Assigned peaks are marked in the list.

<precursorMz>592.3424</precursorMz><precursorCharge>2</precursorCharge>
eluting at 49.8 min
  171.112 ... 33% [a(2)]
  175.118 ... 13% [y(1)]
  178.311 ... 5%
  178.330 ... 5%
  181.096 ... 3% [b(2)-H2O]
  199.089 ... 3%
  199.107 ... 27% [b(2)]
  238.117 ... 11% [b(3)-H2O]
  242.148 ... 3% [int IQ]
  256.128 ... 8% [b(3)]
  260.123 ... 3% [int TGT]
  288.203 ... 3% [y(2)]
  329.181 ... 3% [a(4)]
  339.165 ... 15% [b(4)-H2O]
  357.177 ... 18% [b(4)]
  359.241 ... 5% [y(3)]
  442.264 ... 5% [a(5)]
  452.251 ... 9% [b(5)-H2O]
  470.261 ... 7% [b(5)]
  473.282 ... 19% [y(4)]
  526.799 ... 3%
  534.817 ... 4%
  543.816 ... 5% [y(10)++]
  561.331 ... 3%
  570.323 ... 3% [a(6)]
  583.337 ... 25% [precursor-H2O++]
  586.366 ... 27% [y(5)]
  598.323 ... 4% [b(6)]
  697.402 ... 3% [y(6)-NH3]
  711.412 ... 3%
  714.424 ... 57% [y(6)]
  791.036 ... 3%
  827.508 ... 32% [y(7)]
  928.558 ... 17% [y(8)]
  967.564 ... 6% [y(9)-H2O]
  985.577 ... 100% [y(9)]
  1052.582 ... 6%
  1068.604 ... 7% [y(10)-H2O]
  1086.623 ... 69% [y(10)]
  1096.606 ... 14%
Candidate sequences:
  PTGTIQLNAIR | almost certain
Modifications: none | Calculated monoisotopic mass: 1182.6721 Da | Explained intensity: 92% | Backbone bonds with an ion: 10 of 10 | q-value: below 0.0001 | Measured neutral mass: 1182.670 Da | Residues whose order the peaks leave open: none

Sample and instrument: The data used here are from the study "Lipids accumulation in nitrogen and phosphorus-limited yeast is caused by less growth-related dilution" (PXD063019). The study covers Yarrowia lipolytica and Rhodotorula toruloides. Sample details: strain: IFO0880; material: cells; method: label-free data-dependent acquisition, Orbitrap Fusion Lumos. Proteolysis was carried out with trypsin. Precursor fragmentation: HCD.